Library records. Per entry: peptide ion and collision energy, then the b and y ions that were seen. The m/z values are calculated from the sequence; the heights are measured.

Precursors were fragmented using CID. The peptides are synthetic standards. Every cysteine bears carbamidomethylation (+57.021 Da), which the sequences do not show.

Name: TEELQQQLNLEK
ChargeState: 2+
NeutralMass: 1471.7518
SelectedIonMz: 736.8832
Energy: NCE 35
peaks:
  - [231.098, 130, "b2"]
  - [276.155, 170, "y2"]
  - [360.140, 290, "b3"]
  - [389.239, 260, "y3"]
  - [436.745, 20, "y7++"]
  - [473.224, 270, "b4"]
  - [500.775, 50, "y8++"]
  - [503.282, 949, "y4"]
  - [557.317, 40, "y9++"]
  - [601.283, 300, "b5"]
  - [616.366, 500, "y5"]
  - [621.838, 430, "y10++"]
  - [686.359, 20, "y11++"]
  - [729.341, 120, "b6"]
  - [744.425, 330, "y6"]
  - [857.400, 270, "b7"]
  - [872.484, 999, "y7"]
  - [970.484, 509, "b8"]
  - [1000.542, 809, "y8"]
  - [1084.527, 210, "b9"]
  - [1113.626, 430, "y9"]
  - [1197.611, 360, "b10"]
  - [1242.669, 320, "y10"]
  - [1326.654, 360, "b11"]

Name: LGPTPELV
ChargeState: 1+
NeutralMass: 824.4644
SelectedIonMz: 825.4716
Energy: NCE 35
peaks:
  - [369.213, 30, "b4"]
  - [457.266, 999, "y4"]
  - [466.266, 10, "b5"]
  - [558.313, 20, "y5"]
  - [595.309, 160, "b6"]
  - [655.366, 569, "y6"]
  - [708.393, 729, "b7"]
  - [712.388, 80, "y7"]

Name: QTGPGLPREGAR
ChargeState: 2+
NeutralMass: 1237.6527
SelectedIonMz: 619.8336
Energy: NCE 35
peaks:
  - [175.119, 60, "y1"]
  - [230.114, 60, "b2"]
  - [246.156, 20, "y2"]
  - [303.178, 859, "y3"]
  - [343.191, 80, "y6++"]
  - [399.733, 100, "y7++"]
  - [428.243, 40, "y8++"]
  - [432.220, 320, "y4"]
  - [441.209, 60, "b5"]
  - [468.749, 200, "b9++"]
  - [476.770, 539, "y9++"]
  - [497.259, 120, "b10++"]
  - [505.281, 719, "y10++"]
  - [532.778, 320, "b11++"]
  - [554.293, 80, "b6"]
  - [555.804, 300, "y11++"]
  - [588.321, 599, "y5"]
  - [651.346, 80, "b7"]
  - [685.374, 380, "y6"]
  - [798.458, 40, "y7"]
  - [807.447, 120, "b8"]
  - [855.480, 40, "y8"]
  - [936.490, 999, "b9"]
  - [952.532, 80, "y9"]
  - [993.511, 200, "b10"]
  - [1009.554, 100, "y10"]
  - [1064.548, 619, "b11"]
  - [1110.601, 40, "y11"]

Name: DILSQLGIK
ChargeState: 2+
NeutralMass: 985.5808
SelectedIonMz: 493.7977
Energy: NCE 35
peaks:
  - [229.118, 400, "b2"]
  - [317.218, 40, "y3"]
  - [342.202, 90, "b3"]
  - [379.742, 30, "y7++"]
  - [429.234, 20, "b4"]
  - [430.302, 40, "y4"]
  - [436.284, 50, "y8++"]
  - [557.293, 10, "b5"]
  - [558.361, 50, "y5"]
  - [645.393, 260, "y6"]
  - [670.377, 30, "b6"]
  - [758.477, 999, "y7"]
  - [840.483, 40, "b8"]

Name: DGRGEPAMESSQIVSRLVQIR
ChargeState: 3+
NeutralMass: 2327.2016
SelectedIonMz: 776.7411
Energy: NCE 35
peaks:
  - [329.157, 28, "b3"]
  - [472.201, 28, "b9++"]
  - [515.330, 166, "y4"]
  - [542.353, 28, "y9++"]
  - [606.383, 28, "y10++"]
  - [628.414, 83, "y5"]
  - [649.899, 28, "y11++"]
  - [679.804, 55, "b13++"]
  - [683.311, 111, "b7"]
  - [693.415, 305, "y12++"]
  - [729.338, 55, "b14++"]
  - [757.936, 305, "y13++"]
  - [814.351, 83, "b8"]
  - [823.456, 83, "y14++"]
  - [850.905, 28, "b16++"]
  - [858.975, 55, "y15++"]
  - [871.547, 28, "y7"]
  - [907.501, 999, "y16++"]
  - [943.394, 139, "b9"]
  - [956.981, 55, "b18++"]
  - [970.616, 28, "y8"]
  - [972.023, 55, "y17++"]
  - [1000.533, 361, "y18++"]
  - [1021.010, 194, "b19++"]
  - [1030.426, 55, "b10"]
  - [1077.552, 139, "b20++"]
  - [1078.584, 28, "y19++"]
  - [1245.516, 28, "b12"]

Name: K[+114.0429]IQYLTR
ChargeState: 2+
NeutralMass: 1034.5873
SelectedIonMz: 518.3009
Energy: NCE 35
peaks:
  - [175.119, 40, "y1"]
  - [276.167, 220, "y2"]
  - [276.661, 20, "y4++"]
  - [356.229, 290, "b2"]
  - [389.251, 210, "y3"]
  - [397.232, 10, "y6++"]
  - [431.245, 10, "b6++"]
  - [484.288, 270, "b3"]
  - [552.314, 529, "y4"]
  - [647.351, 110, "b4"]
  - [680.373, 999, "y5"]
  - [760.435, 150, "b5"]
  - [793.457, 80, "y6"]
  - [861.483, 50, "b6"]

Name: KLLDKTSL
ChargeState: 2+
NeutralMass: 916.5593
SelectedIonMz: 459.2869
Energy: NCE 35
peaks:
  - [219.134, 154, "y2"]
  - [224.642, 115, "y4++"]
  - [242.186, 115, "b2"]
  - [320.182, 154, "y3"]
  - [338.697, 77, "y6++"]
  - [355.270, 115, "b3"]
  - [393.740, 269, "b7++"]
  - [395.239, 38, "y7++"]
  - [448.277, 154, "y4"]
  - [470.297, 230, "b4"]
  - [563.304, 230, "y5"]
  - [598.392, 538, "b5"]
  - [676.388, 999, "y6"]
  - [699.440, 77, "b6"]
  - [786.472, 77, "b7"]
  - [789.472, 999, "y7"]

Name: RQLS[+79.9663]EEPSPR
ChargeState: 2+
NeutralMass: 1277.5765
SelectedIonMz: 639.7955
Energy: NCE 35
peaks:
  - [272.172, 80, "y2"]
  - [285.167, 60, "b2"]
  - [359.204, 20, "y3"]
  - [398.251, 60, "b3"]
  - [456.257, 999, "y4"]
  - [460.697, 20, "b7++"]
  - [504.213, 20, "b8++"]
  - [561.745, 30, "y9++"]
  - [565.249, 40, "b4"]
  - [585.299, 270, "y5"]
  - [694.292, 60, "b5"]
  - [714.342, 120, "y6"]
  - [823.335, 420, "b6"]
  - [881.340, 50, "y7"]
  - [920.387, 10, "b7"]
  - [994.424, 40, "y8"]
  - [1007.419, 40, "b8"]
  - [1104.472, 20, "b9"]

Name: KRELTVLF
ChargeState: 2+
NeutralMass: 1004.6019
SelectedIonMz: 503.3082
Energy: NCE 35
peaks:
  - [166.086, 80, "y1"]
  - [279.170, 240, "y2"]
  - [285.203, 30, "b2"]
  - [314.692, 20, "b5++"]
  - [364.227, 110, "b6++"]
  - [414.246, 30, "b3"]
  - [420.769, 999, "b7++"]
  - [527.330, 100, "b4"]
  - [628.378, 70, "b5"]
  - [727.446, 500, "b6"]
  - [840.530, 230, "b7"]
  - [877.514, 20, "y7"]

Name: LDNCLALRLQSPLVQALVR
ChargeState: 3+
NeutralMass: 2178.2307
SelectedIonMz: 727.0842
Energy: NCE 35
peaks:
  - [229.118, 20, "b2"]
  - [274.187, 30, "y2"]
  - [343.161, 20, "b3"]
  - [387.271, 40, "y3"]
  - [399.763, 10, "y7++"]
  - [448.290, 350, "y8++"]
  - [458.309, 90, "y4"]
  - [478.753, 60, "b8++"]
  - [491.806, 160, "y9++"]
  - [503.192, 60, "b4"]
  - [535.295, 90, "b9++"]
  - [555.835, 20, "y10++"]
  - [586.367, 300, "y5"]
  - [599.324, 490, "b10++"]
  - [612.377, 90, "y11++"]
  - [616.276, 100, "b5"]
  - [642.840, 509, "b11++"]
  - [685.436, 320, "y6"]
  - [687.313, 120, "b6"]
  - [690.428, 549, "y12++"]
  - [691.366, 170, "b12++"]
  - [746.970, 410, "y13++"]
  - [747.909, 140, "b13++"]
  - [782.488, 400, "y14++"]
  - [797.443, 180, "b14++"]
  - [798.520, 120, "y7"]
  - [800.397, 110, "b7"]
  - [839.030, 280, "y15++"]
  - [861.472, 90, "b15++"]
  - [895.572, 679, "y8"]
  - [896.991, 250, "b16++"]
  - [919.046, 150, "y16++"]
  - [953.533, 130, "b17++"]
  - [956.498, 120, "b8"]
  - [976.067, 999, "y17++"]
  - [982.604, 569, "y9"]
  - [1003.067, 120, "b18++"]
  - [1033.581, 90, "y18++"]
  - [1069.582, 60, "b9"]
  - [1110.663, 70, "y10"]
  - [1197.641, 120, "b10"]
  - [1223.747, 40, "y11"]
  - [1284.673, 160, "b11"]

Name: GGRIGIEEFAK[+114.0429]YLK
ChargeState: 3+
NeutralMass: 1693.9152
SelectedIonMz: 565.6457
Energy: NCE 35
peaks:
  - [260.197, 80, "y2"]
  - [271.151, 30, "b3"]
  - [277.674, 10, "b6++"]
  - [333.203, 40, "y4++"]
  - [342.195, 40, "b7++"]
  - [368.721, 80, "y5++"]
  - [384.235, 50, "b4"]
  - [406.717, 110, "b8++"]
  - [423.260, 290, "y3"]
  - [441.257, 40, "b5"]
  - [442.255, 330, "y6++"]
  - [480.251, 160, "b9++"]
  - [506.777, 70, "y7++"]
  - [515.769, 170, "b10++"]
  - [554.341, 999, "b6"]
  - [571.298, 10, "y8++"]
  - [627.840, 30, "y9++"]
  - [636.838, 180, "b11++"]
  - [656.351, 20, "y10++"]
  - [665.398, 450, "y4"]
  - [683.383, 230, "b7"]
  - [712.893, 20, "y11++"]
  - [718.370, 200, "b12++"]
  - [736.435, 509, "y5"]
  - [774.912, 589, "b13++"]
  - [790.943, 70, "y12++"]
  - [812.426, 310, "b8"]
  - [883.504, 220, "y6"]
  - [959.495, 80, "b9"]
  - [1012.546, 70, "y7"]
  - [1030.532, 90, "b10"]

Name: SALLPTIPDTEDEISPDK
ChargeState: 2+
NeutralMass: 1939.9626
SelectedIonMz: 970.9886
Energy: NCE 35
peaks:
  - [359.193, 10, "y3"]
  - [385.245, 80, "b4"]
  - [446.225, 30, "y4"]
  - [583.345, 50, "b6"]
  - [679.820, 50, "y12++"]
  - [688.351, 10, "y6"]
  - [696.429, 140, "b7"]
  - [778.870, 739, "y14++"]
  - [835.412, 180, "y15++"]
  - [891.954, 10, "y16++"]
  - [1033.468, 20, "y9"]
  - [1245.548, 999, "y11"]
  - [1358.632, 40, "y12"]
  - [1459.680, 20, "y13"]
  - [1495.753, 20, "b14"]
  - [1556.733, 569, "y14"]
  - [1582.785, 10, "b15"]

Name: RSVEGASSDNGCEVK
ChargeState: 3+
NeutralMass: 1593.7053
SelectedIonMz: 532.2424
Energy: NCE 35
peaks:
  - [246.181, 100, "y2"]
  - [265.140, 10, "b5++"]
  - [268.131, 10, "y4++"]
  - [300.659, 120, "b6++"]
  - [343.209, 30, "b3"]
  - [344.175, 190, "b7++"]
  - [353.663, 80, "y6++"]
  - [375.224, 50, "y3"]
  - [387.691, 40, "b8++"]
  - [411.177, 70, "y7++"]
  - [445.204, 310, "b9++"]
  - [454.693, 310, "y8++"]
  - [472.251, 110, "b4"]
  - [498.209, 430, "y9++"]
  - [502.226, 230, "b10++"]
  - [535.254, 10, "y4"]
  - [562.238, 20, "y11++"]
  - [592.276, 270, "y5"]
  - [600.310, 450, "b6"]
  - [610.752, 90, "b12++"]
  - [626.759, 10, "y12++"]
  - [675.273, 240, "b13++"]
  - [676.293, 40, "y13++"]
  - [687.342, 210, "b7"]
  - [706.319, 310, "y6"]
  - [719.809, 30, "y14++"]
  - [724.807, 999, "b14++"]
  - [774.374, 50, "b8"]
  - [821.346, 240, "y7"]
  - [889.401, 40, "b9"]
  - [908.378, 120, "y8"]
  - [995.410, 40, "y9"]